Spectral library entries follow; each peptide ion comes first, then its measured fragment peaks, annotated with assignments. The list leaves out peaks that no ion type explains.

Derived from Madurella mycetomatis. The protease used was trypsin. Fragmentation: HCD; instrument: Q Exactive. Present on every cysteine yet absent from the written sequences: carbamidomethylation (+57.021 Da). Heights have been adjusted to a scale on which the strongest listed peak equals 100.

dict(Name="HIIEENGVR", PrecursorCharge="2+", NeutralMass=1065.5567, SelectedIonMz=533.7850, ions=[(158.092,12,"y1-NH3+"),(175.119,46,"y1+"),(223.155,87,"a2+"),(251.149,33,"b2+"),(346.224,7,"b3-H2O+"),(428.222,10,"y4-NH3+"),(445.249,19,"y4+"),(574.292,16,"y5+"),(703.337,22,"y6+"),(799.400,11,"y7-NH3+"),(816.419,100,"y7+"),(929.506,39,"y8+")])
Confidence: high